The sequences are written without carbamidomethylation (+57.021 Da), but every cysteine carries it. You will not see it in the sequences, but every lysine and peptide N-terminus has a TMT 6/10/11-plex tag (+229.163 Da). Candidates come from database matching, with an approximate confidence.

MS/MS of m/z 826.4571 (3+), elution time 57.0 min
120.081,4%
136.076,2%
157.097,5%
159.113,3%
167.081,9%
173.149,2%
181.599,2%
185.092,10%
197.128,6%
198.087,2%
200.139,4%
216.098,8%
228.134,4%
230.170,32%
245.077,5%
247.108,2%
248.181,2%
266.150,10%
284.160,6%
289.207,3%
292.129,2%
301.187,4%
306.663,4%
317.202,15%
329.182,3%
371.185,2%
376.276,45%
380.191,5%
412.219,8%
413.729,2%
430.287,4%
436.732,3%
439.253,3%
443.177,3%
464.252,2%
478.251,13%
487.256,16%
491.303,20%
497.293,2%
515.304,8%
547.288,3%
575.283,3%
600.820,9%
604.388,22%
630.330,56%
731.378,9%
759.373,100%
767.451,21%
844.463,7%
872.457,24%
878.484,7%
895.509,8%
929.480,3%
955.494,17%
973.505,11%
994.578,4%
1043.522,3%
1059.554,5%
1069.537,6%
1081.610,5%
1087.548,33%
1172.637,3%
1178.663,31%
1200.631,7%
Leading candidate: SPTDEITNLVPSVQYLDK (high, 99%)
Elemental formula: C105[13C]8H183N23[15N]2O36; Intensity explained: 87%; Bond coverage: 16 of 17; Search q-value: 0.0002; Protein match: Adenylate cyclase type 9 (Adcy9, M0R5U4); Protein's organism: Rattus norvegicus; Observed mass: 2476.349 Da; Residues the ladder does not order: P2-T3
What each peak is: 136.076 immonium Y, 157.097 internal-PS-CO, 167.081 internal-PS-H2O, 185.092 internal-PS, 197.128 internal-VP, 198.087 internal-TN-H2O, 200.139 internal-NL-CO, 216.098 internal-TN, 228.134 internal-NL, 230.170 tag ion, 245.077 internal-DE, 266.150 internal-VPS-H2O, 284.160 internal-VPS, 289.207 a1, 292.129 internal-QY, 317.202 b1, 329.182 internal-ITN, 376.276 y1, 412.219 internal-PSVQ, 439.253 y5-H2O 2+, 443.177 internal-PTDE, 491.303 y2, 497.293 b3-H2O, 515.304 b3, 575.283 internal-PSVQY, 604.388 y3, 630.330 b4, 731.378 a5, 759.373 b5, 767.451 y4, 844.463 a6, 872.457 b6, 878.484 y5-NH3, 895.509 y5, 955.494 b7-H2O, 973.505 b7, 994.578 y6, 1059.554 a8, 1069.537 b8-H2O, 1081.610 y7, 1087.548 b8, 1172.637 a9, 1178.663 y8, 1200.631 b9

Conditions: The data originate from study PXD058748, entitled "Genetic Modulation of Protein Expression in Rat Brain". Sampled organism(s): Rattus norvegicus. Conditions of this sample: material: whole brain. Protease: trypsin. Peptides were fragmented with HCD and the spectra were recorded on Orbitrap Fusion.